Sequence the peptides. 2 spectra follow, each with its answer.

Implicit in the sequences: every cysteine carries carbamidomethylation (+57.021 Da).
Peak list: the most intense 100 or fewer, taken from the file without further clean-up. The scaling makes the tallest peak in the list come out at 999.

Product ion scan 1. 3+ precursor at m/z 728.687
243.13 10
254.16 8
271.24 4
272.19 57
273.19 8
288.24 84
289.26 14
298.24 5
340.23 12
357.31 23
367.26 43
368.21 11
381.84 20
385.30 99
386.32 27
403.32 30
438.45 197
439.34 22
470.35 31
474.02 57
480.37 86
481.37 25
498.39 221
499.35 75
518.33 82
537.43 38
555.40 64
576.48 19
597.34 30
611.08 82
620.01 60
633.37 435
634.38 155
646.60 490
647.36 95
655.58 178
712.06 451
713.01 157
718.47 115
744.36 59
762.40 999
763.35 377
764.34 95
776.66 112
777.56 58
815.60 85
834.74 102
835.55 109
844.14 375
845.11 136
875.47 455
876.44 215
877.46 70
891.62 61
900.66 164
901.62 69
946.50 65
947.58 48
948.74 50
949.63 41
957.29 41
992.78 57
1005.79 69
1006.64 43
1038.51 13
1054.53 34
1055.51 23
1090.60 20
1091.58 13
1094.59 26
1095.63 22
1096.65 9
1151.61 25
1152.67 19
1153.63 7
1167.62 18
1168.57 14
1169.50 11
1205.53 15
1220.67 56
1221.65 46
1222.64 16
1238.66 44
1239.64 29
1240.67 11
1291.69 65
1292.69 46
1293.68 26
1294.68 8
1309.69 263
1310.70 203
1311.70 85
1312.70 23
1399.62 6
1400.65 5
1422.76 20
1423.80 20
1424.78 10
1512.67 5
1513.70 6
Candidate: SLALLGYNFDGSAIEDDDIR
Assignment confidence: 99%
Alternatives: none close
Assignments: 288.24: y2, 403.32: y3, 518.33: y4, 633.37: y5, 762.40: y6, 875.47: y7, 438.45: y7++, 946.50: y8, 1090.60: y10, 815.60: y14++, 844.14: y15++, 900.66: y16++, 957.29: y17++, 992.78: y18++, 272.19: b3, 385.30: b4, 498.39: b5, 555.40: b6, 718.47: b7, 1094.59: b10, 1151.61: b11, 1238.66: b12, 620.01: b12++, 1309.69: b13, 655.58: b13++, 1422.76: b14, 712.06: b14++, 776.66: b15++, 744.36: y6-H2O, 367.26: b4-H2O, 480.37: b5-H2O, 1220.67: b12-H2O, 611.08: b12-H2O++, 1291.69: b13-H2O, 646.60: b13-H2O++, 357.31: a4, 470.35: a5, 368.21: b4-H2O isotope, 481.37: b5-H2O isotope, 499.35: b5 isotope, 634.38: y5 isotope, 763.35: y6 isotope, 876.44: y7 isotope, 947.58: y8 isotope, 1091.58: y10 isotope, 1095.63: b10 isotope, 1152.67: b11 isotope, 1239.64: b12 isotope, 1310.70: b13 isotope, 1423.80: b14 isotope

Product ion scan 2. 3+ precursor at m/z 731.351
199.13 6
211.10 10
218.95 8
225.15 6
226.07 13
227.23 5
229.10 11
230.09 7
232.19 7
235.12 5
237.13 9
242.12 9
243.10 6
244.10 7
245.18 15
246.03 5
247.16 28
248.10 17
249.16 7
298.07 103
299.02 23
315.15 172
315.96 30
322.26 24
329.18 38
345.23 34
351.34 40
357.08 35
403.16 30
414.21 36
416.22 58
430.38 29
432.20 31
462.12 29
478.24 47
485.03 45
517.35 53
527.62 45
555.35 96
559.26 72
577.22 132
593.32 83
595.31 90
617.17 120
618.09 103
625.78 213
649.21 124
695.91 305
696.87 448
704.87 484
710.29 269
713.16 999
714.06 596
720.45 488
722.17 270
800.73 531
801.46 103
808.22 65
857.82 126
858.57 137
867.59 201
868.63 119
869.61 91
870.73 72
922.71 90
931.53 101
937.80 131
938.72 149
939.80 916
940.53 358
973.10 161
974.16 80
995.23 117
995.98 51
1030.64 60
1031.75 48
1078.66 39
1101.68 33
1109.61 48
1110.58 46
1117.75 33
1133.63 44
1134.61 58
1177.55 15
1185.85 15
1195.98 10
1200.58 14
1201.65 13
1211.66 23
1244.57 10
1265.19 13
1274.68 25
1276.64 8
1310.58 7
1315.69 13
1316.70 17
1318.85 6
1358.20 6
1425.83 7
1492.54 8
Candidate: WQYDPNNPVDFDGLDIKR
Assignment confidence: 99%
Alternatives: none close
Assignments: 416.22: y3, 351.34: y6++, 1078.66: y9, 1274.68: y11, 800.73: y14++, 857.82: y15++, 939.80: y16++, 315.15: b2, 478.24: b3, 593.32: b4, 298.07: b2-NH3

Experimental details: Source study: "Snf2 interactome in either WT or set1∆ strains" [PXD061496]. Material from Saccharomyces cerevisiae was analysed. Peptides were generated by digestion with trypsin. The peptides were measured on Orbitrap Fusion. The fragment scans are low resolution (about ±0.5 m/z).